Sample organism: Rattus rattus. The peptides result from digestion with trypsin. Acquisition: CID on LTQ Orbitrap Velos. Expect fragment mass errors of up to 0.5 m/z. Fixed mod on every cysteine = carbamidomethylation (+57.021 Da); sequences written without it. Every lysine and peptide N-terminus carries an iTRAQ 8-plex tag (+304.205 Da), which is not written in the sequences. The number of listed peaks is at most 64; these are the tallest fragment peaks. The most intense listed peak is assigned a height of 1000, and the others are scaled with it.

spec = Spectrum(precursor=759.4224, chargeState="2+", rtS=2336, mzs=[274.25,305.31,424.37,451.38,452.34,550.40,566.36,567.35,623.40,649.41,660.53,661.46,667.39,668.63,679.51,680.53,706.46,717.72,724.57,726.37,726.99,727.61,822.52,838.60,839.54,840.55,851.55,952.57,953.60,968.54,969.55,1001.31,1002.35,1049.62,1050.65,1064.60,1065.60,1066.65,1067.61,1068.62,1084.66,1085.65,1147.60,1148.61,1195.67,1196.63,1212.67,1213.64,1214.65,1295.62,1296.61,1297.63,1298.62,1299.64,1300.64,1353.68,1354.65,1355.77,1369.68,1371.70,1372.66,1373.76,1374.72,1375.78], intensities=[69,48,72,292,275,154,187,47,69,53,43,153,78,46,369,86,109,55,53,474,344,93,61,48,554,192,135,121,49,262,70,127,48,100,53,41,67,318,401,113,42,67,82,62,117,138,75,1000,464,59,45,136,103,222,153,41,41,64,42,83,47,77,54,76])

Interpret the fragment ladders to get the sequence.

Precursor m/z 759.4224 at 2+ works out to 1516.830 Da neutral mass.

y ladder from the C-terminus, baseline water + proton = 19.018:
y1 451.38: +432.36 = K(+304.21)
y2 550.40: +99.02 = V
y3 679.51: +129.11 = E
y5 851.55: +172.04 = a gap that may be A + T, or D + G (this step gives no order)
y6 952.57: +101.02 = T
y7 1066.65: +114.08 = N
Taking the last y ion from MH+ leaves 451.19 = F with the terminal +304.21

b series, N-terminal residue first, counted from a proton (1.007):
b1 452.34: +451.33 = F with the terminal +304.21
b2 566.36: +114.02 = N
b3 667.39: +101.03 = T
b4 724.57: +57.18 = G
b5 839.54: +114.97 = D
b6 968.54: +129.00 = E
b7 1067.61: +99.07 = V
The last b ion falls 432.22 short of MH+ minus water, which corresponds to K(+304.21)

The match is the peptide FNTGDEVK. Its calculated mass is 1516.835 Da.

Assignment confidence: confident, 99%
Fragment annotation: 424.37 a1, 451.38 y1, 452.34 b1, 550.40 y2, 566.36 b2, 567.35 b2 13C, 649.41 b3-H2O, 661.46 y3-H2O, 667.39 b3, 679.51 y3, 680.53 y3 13C, 706.46 b4-H2O, 724.57 b4, 822.52 b5-NH3, 839.54 b5, 840.55 b5 13C, 851.55 y5, 952.57 y6, 953.60 y6 13C, 968.54 b6, 969.55 b6 13C, 1049.62 b7-H2O or y7-NH3, 1066.65 y7, 1067.61 b7, 1068.62 b7 13C